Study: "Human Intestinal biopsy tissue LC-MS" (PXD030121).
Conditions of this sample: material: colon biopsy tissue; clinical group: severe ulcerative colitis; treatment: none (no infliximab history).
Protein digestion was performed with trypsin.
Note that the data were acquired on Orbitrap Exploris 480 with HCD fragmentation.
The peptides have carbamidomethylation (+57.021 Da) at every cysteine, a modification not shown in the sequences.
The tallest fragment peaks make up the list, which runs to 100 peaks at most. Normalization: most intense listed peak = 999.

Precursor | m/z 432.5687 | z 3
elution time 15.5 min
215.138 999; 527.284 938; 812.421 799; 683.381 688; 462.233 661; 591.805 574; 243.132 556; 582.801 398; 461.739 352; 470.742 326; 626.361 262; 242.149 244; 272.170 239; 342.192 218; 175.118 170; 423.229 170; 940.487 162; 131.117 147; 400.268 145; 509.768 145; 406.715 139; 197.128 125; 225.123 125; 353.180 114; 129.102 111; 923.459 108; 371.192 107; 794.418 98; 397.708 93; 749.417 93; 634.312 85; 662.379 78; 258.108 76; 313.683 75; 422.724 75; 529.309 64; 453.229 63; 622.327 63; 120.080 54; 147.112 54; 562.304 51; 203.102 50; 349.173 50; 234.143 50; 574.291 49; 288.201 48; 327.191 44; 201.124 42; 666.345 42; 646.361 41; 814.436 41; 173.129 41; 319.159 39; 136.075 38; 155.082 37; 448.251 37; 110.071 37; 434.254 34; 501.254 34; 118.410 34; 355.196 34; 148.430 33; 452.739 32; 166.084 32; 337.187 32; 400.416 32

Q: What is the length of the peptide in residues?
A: The peptide has 11 residues.

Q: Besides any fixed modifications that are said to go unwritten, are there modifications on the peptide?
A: No, nothing to report.

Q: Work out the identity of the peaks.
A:
175.118	y1
272.170	y2
400.268	y3
529.309	y4
626.361	y5
313.683	y5^2+
683.381	y6
342.192	y6^2+
812.421	y7
406.715	y7^2+
940.487	y8
470.742	y8^2+
527.284	y9^2+
591.805	y10^2+
243.132	b2
666.345	y6-17
794.418	y7-18
397.708	y7-18^2+
923.459	y8-17
461.739	y8-18^2+
462.233	y8-17^2+
582.801	y10-18^2+
225.123	b2-18
215.138	a2
155.082	GP internal
242.149	LQ internal
258.108	QE internal
337.187	PEK-18 internal
353.180	ELQ-18 internal
355.196	PEK internal
371.192	ELQ internal

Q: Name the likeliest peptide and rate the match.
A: LELQEGPEKPR 99%

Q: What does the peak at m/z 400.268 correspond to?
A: The ion y3 gives the peak at m/z 400.268; it corresponds to the last 3 residues (KPR), charge 1+.

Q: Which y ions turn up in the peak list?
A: y1, y2, y3, y4, y5, y6, y7, y8, y9 and y10.